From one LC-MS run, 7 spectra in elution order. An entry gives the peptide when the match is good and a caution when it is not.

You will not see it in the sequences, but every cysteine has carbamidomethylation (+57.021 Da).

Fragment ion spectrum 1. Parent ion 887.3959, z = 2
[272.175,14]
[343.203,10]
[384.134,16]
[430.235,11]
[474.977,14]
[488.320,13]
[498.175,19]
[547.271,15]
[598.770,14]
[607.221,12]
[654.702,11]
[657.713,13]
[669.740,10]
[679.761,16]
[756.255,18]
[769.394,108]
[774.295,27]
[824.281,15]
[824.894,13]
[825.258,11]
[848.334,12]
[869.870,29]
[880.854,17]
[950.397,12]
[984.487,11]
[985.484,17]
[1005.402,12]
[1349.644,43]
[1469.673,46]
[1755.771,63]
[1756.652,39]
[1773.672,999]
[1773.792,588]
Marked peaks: [(272.18, "y2"), (769.39, "y7"), (984.49, "y10"), (1005.40, "b9"), (1469.67, "y14"), (1773.79, "precursor")]
Candidates, best first:
1. W[Trp->Kynurenin]NNNQEGGTPQNSAPR | 0.40

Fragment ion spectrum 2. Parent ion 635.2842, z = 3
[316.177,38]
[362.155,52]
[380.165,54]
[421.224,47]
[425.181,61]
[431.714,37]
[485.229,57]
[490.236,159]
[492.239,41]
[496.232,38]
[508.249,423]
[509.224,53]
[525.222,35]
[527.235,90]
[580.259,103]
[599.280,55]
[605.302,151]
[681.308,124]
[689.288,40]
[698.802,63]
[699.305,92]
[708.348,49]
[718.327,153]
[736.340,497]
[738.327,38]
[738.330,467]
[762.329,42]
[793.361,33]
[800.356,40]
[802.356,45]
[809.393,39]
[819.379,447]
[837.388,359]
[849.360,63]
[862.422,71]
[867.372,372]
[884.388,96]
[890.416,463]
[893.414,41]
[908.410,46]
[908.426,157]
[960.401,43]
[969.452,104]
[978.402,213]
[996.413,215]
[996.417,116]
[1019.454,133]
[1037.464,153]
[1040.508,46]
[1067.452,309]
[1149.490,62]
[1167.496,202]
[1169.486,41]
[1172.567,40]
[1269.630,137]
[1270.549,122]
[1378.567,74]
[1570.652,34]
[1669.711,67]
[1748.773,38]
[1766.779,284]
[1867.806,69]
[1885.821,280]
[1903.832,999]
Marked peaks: -
Candidates, best first: no reliable match

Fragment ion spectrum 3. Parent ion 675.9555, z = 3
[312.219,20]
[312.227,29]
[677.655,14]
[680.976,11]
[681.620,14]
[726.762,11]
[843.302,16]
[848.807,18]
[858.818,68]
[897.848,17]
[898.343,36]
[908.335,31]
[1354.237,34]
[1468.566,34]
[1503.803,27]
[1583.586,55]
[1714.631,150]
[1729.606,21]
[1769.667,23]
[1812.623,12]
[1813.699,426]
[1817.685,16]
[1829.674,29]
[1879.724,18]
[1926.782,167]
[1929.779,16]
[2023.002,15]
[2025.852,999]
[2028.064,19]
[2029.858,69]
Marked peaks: [(312.23, "b3"), (848.81, "y15-H2O++"), (898.34, "y16-H2O++"), (1468.57, "y13"), (1583.59, "y14"), (1714.63, "y15"), (1813.70, "y16"), (1926.78, "y17"), (2025.85, "precursor")]
Candidates, best first:
1. VLVMDTEVYSNTGGQCSK with a calcium ion in place of two protons (+37.947 Da); the site is not settled | 0.40

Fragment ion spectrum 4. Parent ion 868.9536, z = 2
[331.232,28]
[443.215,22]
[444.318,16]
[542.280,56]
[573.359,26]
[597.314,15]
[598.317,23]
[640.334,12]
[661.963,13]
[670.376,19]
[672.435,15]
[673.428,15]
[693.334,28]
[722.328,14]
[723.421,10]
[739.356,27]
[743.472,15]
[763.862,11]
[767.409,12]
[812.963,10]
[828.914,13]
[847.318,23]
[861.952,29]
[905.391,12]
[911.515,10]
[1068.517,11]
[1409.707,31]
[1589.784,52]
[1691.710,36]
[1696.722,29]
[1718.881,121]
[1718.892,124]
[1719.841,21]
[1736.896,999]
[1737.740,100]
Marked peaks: [(331.23, "y3"), (443.22, "b4"), (444.32, "y4"), (542.28, "b5"), (573.36, "y5"), (598.32, "y11++"), (670.38, "b6"), (672.44, "y6"), (739.36, "b14++"), (743.47, "y7"), (905.39, "b8-H2O"), (911.52, "y9-NH3"), (1409.71, "y13"), (1736.90, "precursor")]
Candidates, best first:
1. VLDDVKDNAAVEIAIK and an aluminium ion in place of three protons (+23.958 Da), position not fixed by the fragments | 0.40

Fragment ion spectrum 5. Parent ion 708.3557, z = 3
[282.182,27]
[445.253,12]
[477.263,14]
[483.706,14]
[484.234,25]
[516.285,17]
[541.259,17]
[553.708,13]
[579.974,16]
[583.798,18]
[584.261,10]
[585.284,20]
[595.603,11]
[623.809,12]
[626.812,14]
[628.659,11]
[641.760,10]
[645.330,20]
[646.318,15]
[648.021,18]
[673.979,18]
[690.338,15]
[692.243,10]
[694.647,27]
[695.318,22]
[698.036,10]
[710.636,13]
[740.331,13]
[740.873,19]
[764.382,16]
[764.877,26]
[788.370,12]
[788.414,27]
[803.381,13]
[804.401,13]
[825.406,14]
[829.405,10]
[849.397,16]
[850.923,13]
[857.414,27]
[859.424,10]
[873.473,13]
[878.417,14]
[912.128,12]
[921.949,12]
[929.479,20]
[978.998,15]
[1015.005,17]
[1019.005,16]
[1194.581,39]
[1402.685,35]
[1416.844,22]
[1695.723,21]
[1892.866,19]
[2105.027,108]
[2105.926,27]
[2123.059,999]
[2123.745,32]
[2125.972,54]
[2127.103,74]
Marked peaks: [(282.18, "b3"), (445.25, "y4"), (484.23, "b9++"), (516.29, "y5"), (541.26, "b10++"), (645.33, "y6"), (764.38, "y14++"), (764.88, "y14++ isotope"), (803.38, "b8-NH3"), (804.40, "b15++"), (857.41, "y16++"), (929.48, "y9"), (1194.58, "b11"), (2123.06, "precursor")]
Candidates, best first:
1. PALQADSHFNLGNLEAAQAR | 0.90
Modified residues: none
Formula: C91H143N29O30
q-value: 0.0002
Protein: von Willebrand factor type A (Amuc_1777, B2UMN9)

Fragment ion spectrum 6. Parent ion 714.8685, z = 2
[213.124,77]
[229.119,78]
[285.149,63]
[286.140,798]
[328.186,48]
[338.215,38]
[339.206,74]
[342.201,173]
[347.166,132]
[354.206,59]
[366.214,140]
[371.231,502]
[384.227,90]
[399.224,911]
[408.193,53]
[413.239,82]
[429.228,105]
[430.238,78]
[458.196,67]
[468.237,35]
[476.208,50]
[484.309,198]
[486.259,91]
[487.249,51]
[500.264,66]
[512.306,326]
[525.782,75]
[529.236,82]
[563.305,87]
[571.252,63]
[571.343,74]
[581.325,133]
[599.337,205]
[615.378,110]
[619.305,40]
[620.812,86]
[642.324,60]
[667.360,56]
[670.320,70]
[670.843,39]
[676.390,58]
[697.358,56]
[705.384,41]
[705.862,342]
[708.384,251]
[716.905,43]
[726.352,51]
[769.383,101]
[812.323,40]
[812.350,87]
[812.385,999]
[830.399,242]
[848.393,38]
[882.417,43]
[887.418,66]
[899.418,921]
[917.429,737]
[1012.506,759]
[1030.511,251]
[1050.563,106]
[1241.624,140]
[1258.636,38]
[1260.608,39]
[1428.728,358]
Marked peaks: [(229.12, "internal DI"), (286.14, "b3"), (328.19, "internal VDI"), (342.20, "internal DII"), (347.17, "y3"), (371.23, "a4"), (399.22, "b4"), (458.20, "y4"), (484.31, "a5"), (512.31, "b5"), (529.24, "y5"), (571.34, "a6"), (581.33, "b6-H2O"), (599.34, "b6"), (620.81, "y12-H2O++"), (642.32, "y6"), (670.84, "y13-NH3++"), (705.86, "precursor-H2O++"), (812.39, "y8-H2O"), (830.40, "y8"), (899.42, "y9-H2O"), (917.43, "y9"), (1012.51, "y10-H2O"), (1030.51, "y10"), (1258.64, "y12"), (1428.73, "precursor")]
Candidates, best first:
1. AVDIISSTLAE[Dehydrated]GDR | 0.55
2. AVDIISST[Dehydrated]LAEGDR | 0.15
3. AVDIISS[Dehydrated]TLAEGDR | 0.05

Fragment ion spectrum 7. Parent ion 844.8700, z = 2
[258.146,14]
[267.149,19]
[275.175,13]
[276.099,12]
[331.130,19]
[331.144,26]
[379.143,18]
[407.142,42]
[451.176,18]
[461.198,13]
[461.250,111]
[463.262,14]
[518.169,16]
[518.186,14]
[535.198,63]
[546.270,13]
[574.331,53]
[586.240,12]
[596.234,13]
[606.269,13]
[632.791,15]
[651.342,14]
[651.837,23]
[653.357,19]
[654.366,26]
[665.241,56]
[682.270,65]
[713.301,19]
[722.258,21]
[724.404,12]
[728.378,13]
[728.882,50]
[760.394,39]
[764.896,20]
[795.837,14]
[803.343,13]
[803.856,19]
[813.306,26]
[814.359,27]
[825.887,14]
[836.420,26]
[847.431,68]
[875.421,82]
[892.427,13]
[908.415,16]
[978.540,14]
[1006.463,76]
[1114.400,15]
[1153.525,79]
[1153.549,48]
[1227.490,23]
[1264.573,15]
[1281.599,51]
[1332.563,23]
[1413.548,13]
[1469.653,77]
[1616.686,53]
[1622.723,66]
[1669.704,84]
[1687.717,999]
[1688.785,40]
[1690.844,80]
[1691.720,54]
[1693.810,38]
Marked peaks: [(258.15, "y2-NH3"), (275.18, "y2"), (276.10, "b3"), (379.14, "a4"), (407.14, "b4"), (461.25, "y3"), (518.17, "b5-NH3"), (535.20, "b5"), (574.33, "y4"), (632.79, "y10-NH3++"), (665.24, "b6-NH3"), (682.27, "b6"), (760.39, "y6"), (813.31, "b7"), (875.42, "y7"), (1006.46, "y8"), (1114.40, "b10"), (1153.53, "y9"), (1227.49, "b11"), (1264.57, "y10-NH3"), (1281.60, "y10"), (1413.55, "b12"), (1469.65, "y12"), (1616.69, "y13"), (1687.72, "precursor")]
Candidates, best first:
1. AM[Oxidation]GMQFMDDAIWQK picked at isotope +1 | 0.85
2. SMGMQFMDDAIWQK picked at isotope +1 | 0.15
Modified residues: oxidation on M2
Formula: C73H110N18O22S3
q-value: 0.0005
Protein: Twitching motility protein (Amuc_0166, B2ULW6)

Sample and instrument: The sample was obtained from Akkermansia muciniphila ATCC BAA-835. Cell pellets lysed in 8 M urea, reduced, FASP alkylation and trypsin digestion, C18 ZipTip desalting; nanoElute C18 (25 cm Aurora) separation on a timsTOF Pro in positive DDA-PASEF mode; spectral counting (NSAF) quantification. Sample conditions: strain: ATCC BAA-835; treatment: monoculture; medium: BHI base medium; material: cell pellet; time: 24 h. The sample was digested using trypsin. What were the spectra measured on? timsTOF Pro.